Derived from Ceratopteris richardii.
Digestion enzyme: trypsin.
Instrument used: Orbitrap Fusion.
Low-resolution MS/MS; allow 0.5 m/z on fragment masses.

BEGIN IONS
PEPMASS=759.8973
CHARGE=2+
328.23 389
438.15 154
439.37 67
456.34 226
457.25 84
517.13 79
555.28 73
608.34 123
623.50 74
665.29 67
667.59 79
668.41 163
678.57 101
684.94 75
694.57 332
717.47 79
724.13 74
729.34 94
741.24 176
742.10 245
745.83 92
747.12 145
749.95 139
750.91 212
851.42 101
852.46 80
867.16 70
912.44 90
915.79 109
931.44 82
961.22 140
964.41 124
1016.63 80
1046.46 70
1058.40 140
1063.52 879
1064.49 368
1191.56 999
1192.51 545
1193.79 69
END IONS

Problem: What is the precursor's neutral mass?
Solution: Result 1517.780 Da; calc: (m/z − 1.00728) × 2.

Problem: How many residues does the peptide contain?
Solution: 13 residues.

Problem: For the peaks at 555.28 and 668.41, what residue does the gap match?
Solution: The distance between the peaks is 113.13, which fits the residue mass of leucine or isoleucine (L/I), 113.08.

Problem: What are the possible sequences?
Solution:
1) AM(ox)EIFDQLVQPVL	99%

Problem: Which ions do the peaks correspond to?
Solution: 328.23: y3, 456.34: y4, 457.25: y4 iso1, 555.28: y5, 608.34: b5, 668.41: y6, 750.91: precursor-H2O²⁺, 851.42: b7, 964.41: b8, 1046.46: b9-NH3, 1063.52: b9, 1064.49: b9 iso1, 1191.56: b10, 1192.51: b10 iso1

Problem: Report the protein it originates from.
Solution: Omega-hydroxypalmitate O-feruloyl transferase (KP509_05G085100, A0A8T2V0D2), residues 429 to 441.

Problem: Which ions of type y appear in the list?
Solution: y3, y4, y5 and y6.

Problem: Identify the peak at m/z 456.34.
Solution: Peak at m/z 456.34, assigned y4: the last 4 residues (QPVL), charge 1+.

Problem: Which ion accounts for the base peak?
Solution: The ion b10 gives the peak at m/z 1191.56; it corresponds to the first 10 residues (AMEIFDQLVQ), charge 1+.